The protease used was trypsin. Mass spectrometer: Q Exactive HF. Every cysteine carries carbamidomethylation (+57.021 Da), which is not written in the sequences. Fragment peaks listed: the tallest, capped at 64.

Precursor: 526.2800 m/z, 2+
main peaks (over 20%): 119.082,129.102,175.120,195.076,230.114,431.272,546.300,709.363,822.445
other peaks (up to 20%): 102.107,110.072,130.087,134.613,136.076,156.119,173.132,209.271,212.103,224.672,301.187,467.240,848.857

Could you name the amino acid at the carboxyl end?
Arginine, i.e. R.

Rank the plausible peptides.
1. TQLYDKQR (prob. 0.99)

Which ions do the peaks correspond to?
Imm-Y 136.076; y1 175.120; b2-H2O 212.103; b2 230.114; y3 431.272; y7-NH3(2+) 467.240; y4 546.300; y5 709.363; y6 822.445

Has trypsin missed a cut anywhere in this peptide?
No cut occurred after K6, so the count is 1.

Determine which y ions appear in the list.
y1, y3, y4, y5 and y6.

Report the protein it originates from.
Transmembrane emp24 domain-containing protein 9 (TMED9, Q9BVK6), residues 66 to 73.

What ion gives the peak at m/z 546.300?
The ion y4 accounts for m/z 546.300: the last 4 residues (DKQR), charge 1+.